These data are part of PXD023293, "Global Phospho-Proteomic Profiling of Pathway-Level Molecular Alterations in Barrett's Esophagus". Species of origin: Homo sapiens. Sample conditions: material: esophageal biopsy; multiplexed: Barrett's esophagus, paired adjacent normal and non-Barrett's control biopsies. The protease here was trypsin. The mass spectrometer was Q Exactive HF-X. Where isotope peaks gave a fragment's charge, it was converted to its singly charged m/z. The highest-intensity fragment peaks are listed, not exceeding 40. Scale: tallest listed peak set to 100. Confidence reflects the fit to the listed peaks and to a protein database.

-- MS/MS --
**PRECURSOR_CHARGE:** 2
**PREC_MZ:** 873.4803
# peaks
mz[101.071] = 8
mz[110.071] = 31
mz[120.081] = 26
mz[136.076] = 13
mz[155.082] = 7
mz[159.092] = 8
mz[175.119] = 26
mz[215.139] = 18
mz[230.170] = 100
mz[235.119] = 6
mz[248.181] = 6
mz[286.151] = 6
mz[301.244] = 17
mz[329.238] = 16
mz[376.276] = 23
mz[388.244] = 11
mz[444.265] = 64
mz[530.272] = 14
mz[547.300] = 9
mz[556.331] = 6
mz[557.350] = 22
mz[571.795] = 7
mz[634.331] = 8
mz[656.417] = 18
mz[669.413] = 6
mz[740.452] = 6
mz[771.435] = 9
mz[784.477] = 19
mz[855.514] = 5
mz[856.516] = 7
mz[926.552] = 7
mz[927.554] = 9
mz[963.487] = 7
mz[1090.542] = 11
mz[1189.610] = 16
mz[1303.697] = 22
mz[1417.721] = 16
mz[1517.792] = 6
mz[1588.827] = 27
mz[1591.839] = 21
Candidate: (+229.16)-VDIVQAAWSPFQR
Conf.: almost certain
Also possible: none in contention
Modifications: a TMT 6/10/11-plex tag on the N-terminus | Molecular formula: C78[13C]4H125N20[15N]O21 | Monoisotopic mass: 1744.9463 Da | Precursor mass error: -0.2 ppm | Explained intensity: 63% | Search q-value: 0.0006 | Order taken from the database: P10-Q12
What each peak is: 101.071 immonium Q | 120.081 immonium F | 159.092 immonium W | 175.119 y1 | 230.170 whole tag | 286.151 y2-17 | 301.244 a1 | 329.238 b1 | 444.265 b2 | 530.272 y4-17 | 547.300 y4 | 557.350 b3 | 634.331 y5 | 656.417 b4 | 784.477 b5 | 855.514 b6 | 926.552 b7 | 1090.542 y9 | 1189.610 y10 | 1417.721 y12